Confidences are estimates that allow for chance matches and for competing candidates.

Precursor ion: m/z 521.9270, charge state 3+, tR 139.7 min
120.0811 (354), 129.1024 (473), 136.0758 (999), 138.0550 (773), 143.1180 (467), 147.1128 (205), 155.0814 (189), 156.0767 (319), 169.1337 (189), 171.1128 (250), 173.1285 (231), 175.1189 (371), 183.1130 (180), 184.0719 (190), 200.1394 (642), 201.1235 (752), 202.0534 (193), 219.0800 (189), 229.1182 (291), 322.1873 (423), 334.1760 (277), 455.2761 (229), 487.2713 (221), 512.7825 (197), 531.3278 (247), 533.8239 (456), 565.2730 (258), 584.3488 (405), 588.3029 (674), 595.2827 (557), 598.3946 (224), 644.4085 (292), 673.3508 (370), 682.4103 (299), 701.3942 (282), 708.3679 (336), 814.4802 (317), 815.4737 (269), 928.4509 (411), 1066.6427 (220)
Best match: AM[+15.9949]GLSDN[+0.9840]DVLDKLR
Chance of being right: 80%
Observed mass: 1562.759 Da
Fragment assignments: 155.0814 is b2-CH4SO | 175.1189 is y1 | 200.1394 is y3-NH3++ | 219.0800 is b2 | 487.2713 is y8++ | 531.3278 is y4 | 588.3029 is y10++ | 644.4085 is y5 | 673.3508 is y12++

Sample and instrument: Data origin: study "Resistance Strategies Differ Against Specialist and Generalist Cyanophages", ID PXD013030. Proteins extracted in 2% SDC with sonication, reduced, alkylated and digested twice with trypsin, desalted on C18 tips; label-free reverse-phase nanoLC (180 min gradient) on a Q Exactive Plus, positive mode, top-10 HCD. Sample conditions: organism: Synechococcus; treatment: cyanophage infection. The proteins were cleaved with trypsin. Frag. method: HCD.